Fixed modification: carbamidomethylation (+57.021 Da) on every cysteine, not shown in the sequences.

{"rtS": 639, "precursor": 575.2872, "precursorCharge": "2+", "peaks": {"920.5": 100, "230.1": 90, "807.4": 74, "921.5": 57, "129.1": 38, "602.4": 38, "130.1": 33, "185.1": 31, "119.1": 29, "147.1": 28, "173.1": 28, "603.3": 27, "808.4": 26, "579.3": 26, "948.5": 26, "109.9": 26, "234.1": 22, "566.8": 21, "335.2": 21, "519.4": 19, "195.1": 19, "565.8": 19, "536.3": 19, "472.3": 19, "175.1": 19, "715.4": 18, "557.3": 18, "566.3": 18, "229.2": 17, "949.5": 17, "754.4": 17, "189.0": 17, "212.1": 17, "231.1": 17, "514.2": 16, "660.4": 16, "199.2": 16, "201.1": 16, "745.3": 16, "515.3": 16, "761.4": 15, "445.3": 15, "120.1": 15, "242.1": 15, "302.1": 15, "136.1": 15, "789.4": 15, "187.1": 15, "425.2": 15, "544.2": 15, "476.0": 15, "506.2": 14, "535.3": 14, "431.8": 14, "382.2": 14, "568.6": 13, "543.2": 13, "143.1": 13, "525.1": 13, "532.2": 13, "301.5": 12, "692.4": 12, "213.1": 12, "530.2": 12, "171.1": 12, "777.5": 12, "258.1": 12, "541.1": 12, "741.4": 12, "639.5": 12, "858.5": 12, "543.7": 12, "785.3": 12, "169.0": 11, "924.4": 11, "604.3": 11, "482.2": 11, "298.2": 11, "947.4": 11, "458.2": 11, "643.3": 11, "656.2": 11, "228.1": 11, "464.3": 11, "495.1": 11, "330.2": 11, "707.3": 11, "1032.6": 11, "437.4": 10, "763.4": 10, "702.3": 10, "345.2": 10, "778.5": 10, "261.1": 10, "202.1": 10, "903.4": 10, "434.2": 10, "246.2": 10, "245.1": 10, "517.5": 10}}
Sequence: TQIDLDETSK
Probability: 0.99
Modified residues: none
Calculated monoisotopic mass: 1148.5561 Da
Mass error: +3.3 ppm
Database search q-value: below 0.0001
Precursor neutral mass: 1148.560 Da
Explained peaks:
y8: 920.5
b2: 230.1
y7: 807.4
y8+i: 921.5
y1-18: 129.1
y1: 147.1
y7+i: 808.4
y5: 579.3
y2: 234.1
y3: 335.2
parent-18^2: 566.3
b2-18: 212.1
y7-18: 789.4
y6: 692.4
b4: 458.2
y4: 464.3

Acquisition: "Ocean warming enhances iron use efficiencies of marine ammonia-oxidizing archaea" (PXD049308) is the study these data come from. The sample comes from Nitrosopumilus maritimus SCM1. Protein digestion was performed with trypsin. Instrument: Orbitrap Fusion. Fragment tolerance: 0.5 m/z.